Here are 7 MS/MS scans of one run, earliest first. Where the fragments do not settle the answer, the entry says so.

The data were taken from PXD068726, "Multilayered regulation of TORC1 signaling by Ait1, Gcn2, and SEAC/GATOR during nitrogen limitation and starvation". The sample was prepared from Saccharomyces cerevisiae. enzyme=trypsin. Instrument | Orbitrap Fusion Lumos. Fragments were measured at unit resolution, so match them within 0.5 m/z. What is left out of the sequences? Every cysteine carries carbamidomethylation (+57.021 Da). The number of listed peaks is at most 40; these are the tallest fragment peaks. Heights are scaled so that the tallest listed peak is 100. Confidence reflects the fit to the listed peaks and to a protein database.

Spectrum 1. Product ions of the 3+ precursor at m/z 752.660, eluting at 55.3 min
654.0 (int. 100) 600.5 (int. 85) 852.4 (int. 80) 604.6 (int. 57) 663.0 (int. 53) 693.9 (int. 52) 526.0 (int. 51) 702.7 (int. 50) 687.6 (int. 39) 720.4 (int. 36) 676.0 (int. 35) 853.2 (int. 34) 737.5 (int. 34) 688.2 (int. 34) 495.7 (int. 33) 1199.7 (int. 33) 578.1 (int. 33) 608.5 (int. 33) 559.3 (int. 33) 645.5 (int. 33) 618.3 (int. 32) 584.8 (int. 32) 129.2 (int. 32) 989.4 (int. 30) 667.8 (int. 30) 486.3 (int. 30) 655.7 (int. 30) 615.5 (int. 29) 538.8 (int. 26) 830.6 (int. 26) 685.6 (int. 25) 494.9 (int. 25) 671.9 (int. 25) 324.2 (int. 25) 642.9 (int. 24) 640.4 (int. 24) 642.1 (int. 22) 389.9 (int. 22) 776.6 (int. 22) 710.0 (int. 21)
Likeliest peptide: RNTSHS(+79.97)IT(+79.97)PIHDESTSASR (35%); RNTS(+79.97)HSIT(+79.97)PIHDESTSASR (30%); RNT(+79.97)SHSIT(+79.97)PIHDESTSASR (20%)
The doubt is over which residue is modified.
Assignments (best match): 608.5 (y6); 737.5 (y7); 852.4 (y8); 989.4 (y9); 495.7 (y9++); 1199.7 (y11); 600.5 (y11++); 663.0 (y17+++); 578.1 (b9++); 702.7 (b11++); 486.3 (y9-H2O++); 389.9 (b7-H3PO4++); 654.0 (b11-H3PO4++); 129.2 (a1); 642.1 (y12-H3PO4++ or b16+++); 720.4 (precursor-H3PO4+++); 853.2 (y8 iso1)

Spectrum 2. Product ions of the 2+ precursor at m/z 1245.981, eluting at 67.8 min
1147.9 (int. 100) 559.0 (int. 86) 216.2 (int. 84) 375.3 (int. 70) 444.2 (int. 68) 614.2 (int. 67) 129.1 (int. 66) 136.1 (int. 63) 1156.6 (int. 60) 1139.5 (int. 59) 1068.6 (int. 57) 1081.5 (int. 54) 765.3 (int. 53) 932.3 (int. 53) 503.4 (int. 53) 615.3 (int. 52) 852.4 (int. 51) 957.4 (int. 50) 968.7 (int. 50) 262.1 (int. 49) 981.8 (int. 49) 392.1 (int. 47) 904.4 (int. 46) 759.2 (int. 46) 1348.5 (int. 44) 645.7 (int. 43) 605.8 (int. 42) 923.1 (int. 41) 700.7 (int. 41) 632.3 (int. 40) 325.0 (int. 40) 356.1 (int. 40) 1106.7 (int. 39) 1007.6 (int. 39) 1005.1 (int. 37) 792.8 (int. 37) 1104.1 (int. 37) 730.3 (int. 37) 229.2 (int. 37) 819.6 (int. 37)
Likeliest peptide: SKVEDAEYES(+79.97)S(+79.97)DDEDEKLDK (60%); SKVEDAEY(+79.97)ESS(+79.97)DDEDEKLDK (20%); SKVEDAEY(+79.97)ES(+79.97)SDDEDEKLDK (5%)
The doubt is over which residue is modified.
Assignments (best match): 262.1 (y2); 375.3 (y3); 503.4 (y4); 632.3 (y5); 216.2 (b2); 444.2 (b4); 559.0 (b5); 759.2 (b7); 129.1 (y1-H2O); 904.4 (b8-H2O); 136.1 (immonium Y)

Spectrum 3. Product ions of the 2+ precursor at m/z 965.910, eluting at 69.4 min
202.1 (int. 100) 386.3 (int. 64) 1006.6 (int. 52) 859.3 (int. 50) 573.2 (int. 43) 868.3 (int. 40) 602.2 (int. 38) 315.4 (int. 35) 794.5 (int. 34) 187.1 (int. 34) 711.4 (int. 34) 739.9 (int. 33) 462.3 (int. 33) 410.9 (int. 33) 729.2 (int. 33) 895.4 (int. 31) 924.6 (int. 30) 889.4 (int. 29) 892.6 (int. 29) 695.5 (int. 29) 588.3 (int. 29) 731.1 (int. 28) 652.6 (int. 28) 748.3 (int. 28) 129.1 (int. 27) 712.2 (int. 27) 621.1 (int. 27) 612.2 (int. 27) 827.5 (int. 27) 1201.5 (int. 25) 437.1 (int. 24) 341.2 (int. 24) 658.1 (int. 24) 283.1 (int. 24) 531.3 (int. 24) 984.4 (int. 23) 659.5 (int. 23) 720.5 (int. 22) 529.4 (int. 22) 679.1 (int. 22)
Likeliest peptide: SNIALAHSET(+79.97)PTS(+79.97)SNNK (45%); SNIALAHSET(+79.97)PTSS(+79.97)NNK (20%); SNIALAHSET(+79.97)PT(+79.97)SSNNK (15%); SNIALAHS(+79.97)ETPTS(+79.97)SNNK (5%)
The doubt is over which residue is modified.
Assignments (best match): 462.3 (y4); 827.5 (y7); 202.1 (b2); 315.4 (b3); 386.3 (b4); 794.5 (b8); 1201.5 (b11); 129.1 (y1-H2O); 531.3 (y5-H3PO4); 612.2 (y5-NH3); 1006.6 (b10-H3PO4)

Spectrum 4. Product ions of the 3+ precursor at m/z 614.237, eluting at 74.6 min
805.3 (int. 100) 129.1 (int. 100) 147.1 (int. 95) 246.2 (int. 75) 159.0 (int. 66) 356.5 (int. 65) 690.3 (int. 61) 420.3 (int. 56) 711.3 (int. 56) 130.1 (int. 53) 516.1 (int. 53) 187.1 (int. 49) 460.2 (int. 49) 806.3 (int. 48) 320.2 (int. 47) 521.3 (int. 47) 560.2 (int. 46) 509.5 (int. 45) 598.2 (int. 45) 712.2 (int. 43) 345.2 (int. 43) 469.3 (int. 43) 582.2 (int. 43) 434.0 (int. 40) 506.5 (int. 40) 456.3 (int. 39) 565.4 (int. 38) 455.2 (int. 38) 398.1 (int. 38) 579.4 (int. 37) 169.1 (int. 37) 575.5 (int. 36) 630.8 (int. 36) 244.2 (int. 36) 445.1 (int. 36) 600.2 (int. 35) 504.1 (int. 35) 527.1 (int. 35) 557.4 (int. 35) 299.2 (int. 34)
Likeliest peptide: KTLS(+79.97)DS(+79.97)DEDDDDVVK (55%); KT(+79.97)LSDS(+79.97)DEDDDDVVK (30%); KT(+79.97)LS(+79.97)DSDEDDDDVVK (10%)
The doubt is over which residue is modified.
Assignments (best match): 147.1 (y1); 246.2 (y2); 345.2 (y3); 460.2 (y4); 690.3 (y6); 805.3 (y7); 129.1 (y1-H2O)

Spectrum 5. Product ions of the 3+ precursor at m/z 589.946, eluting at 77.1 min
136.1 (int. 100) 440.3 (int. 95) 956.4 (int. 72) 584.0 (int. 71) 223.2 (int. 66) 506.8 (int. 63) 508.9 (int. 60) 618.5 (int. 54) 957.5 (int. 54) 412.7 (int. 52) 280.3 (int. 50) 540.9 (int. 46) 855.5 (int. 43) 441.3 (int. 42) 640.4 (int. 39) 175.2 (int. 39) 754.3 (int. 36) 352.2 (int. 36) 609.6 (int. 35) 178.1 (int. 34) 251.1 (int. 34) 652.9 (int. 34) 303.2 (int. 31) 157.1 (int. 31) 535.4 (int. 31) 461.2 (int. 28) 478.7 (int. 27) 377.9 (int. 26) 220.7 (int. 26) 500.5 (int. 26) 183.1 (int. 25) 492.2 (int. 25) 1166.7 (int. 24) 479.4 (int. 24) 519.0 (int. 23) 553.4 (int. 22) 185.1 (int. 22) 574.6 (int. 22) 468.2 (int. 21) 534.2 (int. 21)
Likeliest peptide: YSPSS(+79.97)PLTTNSIHQR (85%); YSPS(+79.97)SPLTTNSIHQR (5%); YS(+79.97)PSSPLTTNSIHQR (5%)
The doubt is over which residue is modified.
Assignments (best match): 175.2 (y1); 303.2 (y2); 440.3 (y3); 220.7 (y3++); 553.4 (y4); 640.4 (y5); 754.3 (y6); 377.9 (y6++); 855.5 (y7); 956.4 (y8); 478.7 (y8++); 535.4 (y9++); 1166.7 (y10); 506.8 (y13+++); 251.1 (b2); 157.1 (y1-H2O); 618.5 (y11-H3PO4++); 223.2 (a2); 136.1 (immonium Y); 957.5 (y8 iso1)

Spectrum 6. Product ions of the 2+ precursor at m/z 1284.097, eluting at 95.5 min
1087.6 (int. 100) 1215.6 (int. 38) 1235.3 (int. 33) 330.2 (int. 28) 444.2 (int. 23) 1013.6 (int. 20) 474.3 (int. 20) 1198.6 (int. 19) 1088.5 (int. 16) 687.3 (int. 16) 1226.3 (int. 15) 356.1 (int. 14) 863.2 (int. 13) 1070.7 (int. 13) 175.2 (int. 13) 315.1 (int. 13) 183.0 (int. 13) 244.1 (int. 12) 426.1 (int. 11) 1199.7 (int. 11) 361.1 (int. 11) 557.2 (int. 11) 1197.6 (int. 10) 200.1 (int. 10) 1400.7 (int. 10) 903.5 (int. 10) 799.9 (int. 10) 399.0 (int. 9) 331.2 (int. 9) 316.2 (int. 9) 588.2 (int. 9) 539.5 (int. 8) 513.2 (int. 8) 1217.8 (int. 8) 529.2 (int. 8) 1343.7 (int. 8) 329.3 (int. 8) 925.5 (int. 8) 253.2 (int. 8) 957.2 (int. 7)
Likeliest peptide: (+42.01)-SAENISTGS(+79.97)PTGKQPSSEVNLGER (75%); (+42.01)-SAENIS(+79.97)TGSPTGKQPSSEVNLGER (15%); (+42.01)-SAENIST(+79.97)GSPTGKQPSSEVNLGER (5%)
The doubt is over which residue is modified.
Assignments (best match): 175.2 (y1); 361.1 (y3); 474.3 (y4); 588.2 (y5); 687.3 (y6); 903.5 (y8); 1087.6 (y10); 1215.6 (y11); 1343.7 (y12); 1400.7 (y13); 799.9 (y15++); 330.2 (b3); 444.2 (b4); 557.2 (b5); 1197.6 (y11-H2O); 1198.6 (y11-NH3); 863.2 (y17-H3PO4++); 957.2 (y19-H3PO4++); 1013.6 (y20-H3PO4++); 183.0 (b2-H2O); 426.1 (b4-H2O); 529.2 (a5); 1070.7 (y21-H3PO4++ or y10-NH3); 1235.3 (precursor-H3PO4++); 1088.5 (y10 iso1); 1199.7 (y11-NH3 iso1)

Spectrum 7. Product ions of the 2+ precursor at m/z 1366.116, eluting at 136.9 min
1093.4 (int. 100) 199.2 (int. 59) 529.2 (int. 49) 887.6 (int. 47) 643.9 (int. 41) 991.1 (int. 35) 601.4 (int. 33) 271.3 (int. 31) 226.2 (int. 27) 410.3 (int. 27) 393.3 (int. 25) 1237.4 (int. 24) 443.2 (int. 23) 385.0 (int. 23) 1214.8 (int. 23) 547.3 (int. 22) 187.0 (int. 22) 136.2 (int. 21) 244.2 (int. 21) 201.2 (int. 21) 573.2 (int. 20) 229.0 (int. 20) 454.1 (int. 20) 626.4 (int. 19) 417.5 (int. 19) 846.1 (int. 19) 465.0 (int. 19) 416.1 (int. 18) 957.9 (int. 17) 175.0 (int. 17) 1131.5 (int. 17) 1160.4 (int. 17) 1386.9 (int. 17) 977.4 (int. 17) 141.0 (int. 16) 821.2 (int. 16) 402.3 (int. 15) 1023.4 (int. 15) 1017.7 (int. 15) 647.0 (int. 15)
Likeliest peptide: LIDAYGGDLELSGDT(+79.97)DEENDIQLR (75%); LIDAYGGDLELS(+79.97)GDTDEENDIQLR (10%)
The doubt is over which residue is modified.
Assignments (best match): 175.0 (y1); 416.1 (y3); 529.2 (y4); 643.9 (y5); 887.6 (y7); 1131.5 (y9); 1160.4 (b11); 199.2 (a2); 385.0 (a4); 136.2 (immonium Y)